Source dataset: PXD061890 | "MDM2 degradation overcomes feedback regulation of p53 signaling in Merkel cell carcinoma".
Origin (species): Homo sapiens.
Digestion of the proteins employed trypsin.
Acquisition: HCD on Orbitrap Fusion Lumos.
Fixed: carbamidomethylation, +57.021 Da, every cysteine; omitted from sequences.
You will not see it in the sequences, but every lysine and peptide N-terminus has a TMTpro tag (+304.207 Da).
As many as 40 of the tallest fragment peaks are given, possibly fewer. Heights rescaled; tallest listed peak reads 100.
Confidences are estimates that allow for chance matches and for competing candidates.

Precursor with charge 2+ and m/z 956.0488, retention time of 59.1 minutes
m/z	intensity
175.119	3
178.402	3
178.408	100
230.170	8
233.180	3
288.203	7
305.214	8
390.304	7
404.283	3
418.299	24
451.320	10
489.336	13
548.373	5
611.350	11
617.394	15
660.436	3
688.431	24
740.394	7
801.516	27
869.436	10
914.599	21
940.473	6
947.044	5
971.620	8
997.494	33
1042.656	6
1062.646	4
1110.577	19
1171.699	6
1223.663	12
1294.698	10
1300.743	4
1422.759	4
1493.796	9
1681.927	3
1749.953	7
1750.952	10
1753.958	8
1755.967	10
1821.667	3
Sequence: LAQALLGAEECK
ID confidence: very high
Modifications: only the fixed ones; Formula: C71[13C]14H145N17[15N]4O25S; Calculated mass: 1910.0792 Da; Error: +2.0 ppm; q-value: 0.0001; Protein: Voltage-gated inwardly rectifying potassium channel KCNH6 (KCNH6, Q9H252); Protein positions: 82-93; Neutral mass: 1910.083 Da; Residues whose order the peaks leave open: none
Assigned peaks:
997.494 → y6
801.516 → b5
688.431 → b4
418.299 → b1
914.599 → b6
1110.577 → y7
617.394 → b3
489.336 → b2
1223.663 → y8
611.350 → y2
1294.698 → y9
869.436 → y4
451.320 → y1
1493.796 → y11
305.214 → intact tag
971.620 → b7
390.304 → a1
740.394 → y3
940.473 → y5
1171.699 → b9
1042.656 → b8
947.044 → parent-H2O 2+
1300.743 → b10
1422.759 → y10
660.436 → a4